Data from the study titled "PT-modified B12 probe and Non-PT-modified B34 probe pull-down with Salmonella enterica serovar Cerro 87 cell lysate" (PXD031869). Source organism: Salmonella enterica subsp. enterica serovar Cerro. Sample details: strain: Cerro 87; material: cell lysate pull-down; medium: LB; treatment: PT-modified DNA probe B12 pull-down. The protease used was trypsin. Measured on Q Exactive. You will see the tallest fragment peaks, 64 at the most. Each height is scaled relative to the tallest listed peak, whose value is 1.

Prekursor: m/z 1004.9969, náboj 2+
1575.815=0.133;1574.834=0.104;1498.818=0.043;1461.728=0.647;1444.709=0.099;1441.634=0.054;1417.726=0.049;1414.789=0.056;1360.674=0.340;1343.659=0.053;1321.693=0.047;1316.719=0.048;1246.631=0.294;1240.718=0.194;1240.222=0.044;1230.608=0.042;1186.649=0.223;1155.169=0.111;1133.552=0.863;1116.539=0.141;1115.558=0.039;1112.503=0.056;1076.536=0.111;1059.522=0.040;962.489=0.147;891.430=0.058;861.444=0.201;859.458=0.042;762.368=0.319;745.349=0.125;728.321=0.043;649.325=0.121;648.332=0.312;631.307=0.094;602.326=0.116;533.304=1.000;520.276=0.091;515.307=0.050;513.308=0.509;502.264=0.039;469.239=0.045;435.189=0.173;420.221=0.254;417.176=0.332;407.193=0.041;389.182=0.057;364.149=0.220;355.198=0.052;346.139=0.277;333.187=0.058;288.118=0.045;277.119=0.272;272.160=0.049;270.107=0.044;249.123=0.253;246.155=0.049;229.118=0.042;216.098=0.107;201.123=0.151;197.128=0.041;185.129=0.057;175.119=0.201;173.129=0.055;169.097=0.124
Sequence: FESAITNLGNTVNN[Deamidated]LSSAR
ID confidence: almost certain
Mods: deamidation on N14
Elemental formula: C84H137N25O32
Calculated mass: 2007.9861 Da
Precursor mass error: -3.4 ppm
Explained intensity: 76%
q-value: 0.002
Observed mass: 2007.979 Da
Peak annotations:
173.13,internal-TV-CO
175.12,y1
185.13,internal-AI
201.12,internal-TV
216.10,internal-TN
229.12,internal-N[Deamidated]L
246.16,y2
249.12,a2
270.11,internal-ESA-H2O
272.16,internal-SAI
277.12,b2
288.12,internal-ESA
333.19,y3
346.14,b3-H2O
364.15,b3
407.19,a4
417.18,b4-H2O
420.22,y4
435.19,b4
533.30,y5
631.31,b6-H2O
648.33,y6
649.33,b6
745.35,b7-H2O
762.37,y7
861.44,y8
962.49,y9
1076.54,y10
1115.56,y11-H2O
1116.54,y11-NH3
1133.55,y11
1230.61,b12-NH3
1246.63,y12
1343.66,b13-H2O
1360.67,y13
1444.71,y14-NH3
1461.73,y14